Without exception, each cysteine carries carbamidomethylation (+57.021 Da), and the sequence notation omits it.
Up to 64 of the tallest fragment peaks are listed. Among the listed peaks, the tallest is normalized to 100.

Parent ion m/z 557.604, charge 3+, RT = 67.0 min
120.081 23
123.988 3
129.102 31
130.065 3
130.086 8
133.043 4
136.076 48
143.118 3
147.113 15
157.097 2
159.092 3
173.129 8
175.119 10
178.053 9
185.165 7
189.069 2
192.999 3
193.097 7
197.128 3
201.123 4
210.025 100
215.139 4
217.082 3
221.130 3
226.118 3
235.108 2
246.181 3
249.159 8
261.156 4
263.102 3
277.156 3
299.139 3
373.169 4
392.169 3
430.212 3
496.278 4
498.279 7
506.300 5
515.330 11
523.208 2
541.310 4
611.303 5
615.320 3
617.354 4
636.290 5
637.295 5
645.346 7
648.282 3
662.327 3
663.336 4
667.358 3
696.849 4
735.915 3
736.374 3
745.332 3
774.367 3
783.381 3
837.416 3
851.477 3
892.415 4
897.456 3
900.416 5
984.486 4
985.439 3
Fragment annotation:
147.11  y1
246.18  y2
496.28  y4
611.30  y5
774.37  y6
506.30  b4
129.10  y1-H2O
130.09  y1-NH3
136.08  immonium Y
Peptide candidates:
1. KLTYYGGNYDSYVK - probable, 90%
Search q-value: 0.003; From protein: ATP-binding cassette sub-family F member 2 (NEMVEDRAFT_v1g244883, A7SFE5); Organism: Nematostella vectensis; Measured neutral mass: 1669.790 Da; Residues whose order the peaks leave open: K1-Y4, Y5-N8, S11-Y12

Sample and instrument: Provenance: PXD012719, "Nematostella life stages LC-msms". The sample originates from Nematostella vectensis. Protein digestion was performed with trypsin. The instrument in this experiment was Q Exactive; ions were fragmented by HCD.